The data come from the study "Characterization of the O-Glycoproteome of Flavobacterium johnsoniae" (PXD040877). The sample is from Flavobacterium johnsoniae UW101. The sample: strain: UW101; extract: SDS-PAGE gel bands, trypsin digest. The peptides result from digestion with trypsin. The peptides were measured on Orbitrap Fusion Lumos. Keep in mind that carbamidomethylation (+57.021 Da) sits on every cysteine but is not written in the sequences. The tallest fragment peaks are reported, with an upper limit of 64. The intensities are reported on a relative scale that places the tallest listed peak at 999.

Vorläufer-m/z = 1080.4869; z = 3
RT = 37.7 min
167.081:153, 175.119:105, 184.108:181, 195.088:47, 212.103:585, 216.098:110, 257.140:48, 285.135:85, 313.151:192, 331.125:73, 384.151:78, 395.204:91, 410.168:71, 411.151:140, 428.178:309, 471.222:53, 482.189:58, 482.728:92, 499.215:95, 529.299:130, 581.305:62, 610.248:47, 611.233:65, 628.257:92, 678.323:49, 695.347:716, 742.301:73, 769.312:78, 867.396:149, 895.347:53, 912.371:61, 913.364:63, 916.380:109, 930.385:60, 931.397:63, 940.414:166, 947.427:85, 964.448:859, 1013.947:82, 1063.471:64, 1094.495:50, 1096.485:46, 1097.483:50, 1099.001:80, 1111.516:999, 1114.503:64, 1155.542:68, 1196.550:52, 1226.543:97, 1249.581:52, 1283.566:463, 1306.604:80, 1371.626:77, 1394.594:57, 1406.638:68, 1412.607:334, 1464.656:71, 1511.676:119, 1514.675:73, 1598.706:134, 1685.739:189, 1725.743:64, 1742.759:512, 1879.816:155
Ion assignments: y10 = 1111.516 | y9 = 964.448 | y6 = 695.347 | b2 = 212.103 | y17 = 1742.759 | y12 = 1283.566 | y13 = 1412.607 | b4 = 428.178 | b3 = 313.151 | y16 = 1685.739 | a2 = 184.108 | y18(2+) = 940.414 | y18 = 1879.816 | y8 = 867.396 | b4-NH3 = 411.151 | y15 = 1598.706 | y14 = 1511.676 | int. NT = 216.098 | y1 = 175.119 | y11 = 1226.543 | b5 = 499.215 | y9(2+) = 482.728 | b6 = 628.257 | y3 = 395.204 | y9-NH3 = 947.427 | int. FH = 285.135 | y19(2+) = 1013.947 | y21(2+) = 1099.001 | y25(2+) = 1306.604 | int. PGDN = 384.151 | b7 = 742.301 | int. NTD = 331.125 | y29(2+) = 1514.675 | b4-H2O = 410.168 | y27(2+) = 1406.638 | y22(2+) = 1155.542 | b6-NH3 = 611.233 | y17-NH3 = 1725.743 | b11 = 1114.503 | y5 = 581.305 | b9-H2O = 912.371 | b9 = 930.385 | b5-NH3 = 482.189 | y13-H2O = 1394.594 | a5 = 471.222 | y24(2+) = 1249.581 | b12-NH3 = 1196.550 | y10-NH3 = 1094.495 | b11-NH3 = 1097.483 | y6-NH3 = 678.323 | int. FH-CO = 257.140 | int. HG = 195.088 | b6-H2O = 610.248 | b11-H2O = 1096.485
Plausible peptides:
  PNTDAENSTLAVFHGSSVEGDFPGDNSVGYR, secure, 98%
Mods: none
Chemical formula: C138H203N39O52
Theoretical neutral mass: 3238.4439 Da
Matched intensity: 91%
Backbone bonds with an ion: 25 of 30
Protein: YD repeat protein (Fjoh_0606, A5FMC0)
Species: Flavobacterium johnsoniae
Measured neutral mass: 3238.439 Da
Specificity: one end was not made by the enzyme
Order not shown by the fragments: P1-N2, S8-T9, G24-D25, S27-V28, G29-Y30